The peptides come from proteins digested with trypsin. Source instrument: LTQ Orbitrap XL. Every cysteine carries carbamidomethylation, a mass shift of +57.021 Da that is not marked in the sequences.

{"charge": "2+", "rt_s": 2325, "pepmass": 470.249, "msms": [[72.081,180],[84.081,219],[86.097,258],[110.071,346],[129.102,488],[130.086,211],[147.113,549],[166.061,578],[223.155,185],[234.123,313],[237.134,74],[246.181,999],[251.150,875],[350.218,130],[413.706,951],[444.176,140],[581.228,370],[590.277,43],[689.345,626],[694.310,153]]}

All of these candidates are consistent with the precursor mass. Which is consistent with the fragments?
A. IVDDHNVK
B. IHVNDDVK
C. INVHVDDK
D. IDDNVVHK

IHVNDDVK, choice B.

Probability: 99%
Identified fragments: {"72.081": "imm(V)", "84.081": "imm(K-NH3)", "86.097": "imm(L/I)", "110.071": "imm(H)", "129.102": "y1-H2O+", "130.086": "y1-NH3+", "147.113": "y1+", "223.155": "a2+", "237.134": "HV internal", "246.181": "y2+", "251.150": "b2+", "350.218": "b3+", "413.706": "y7++", "590.277": "y5+", "689.345": "y6+", "694.310": "b6+"}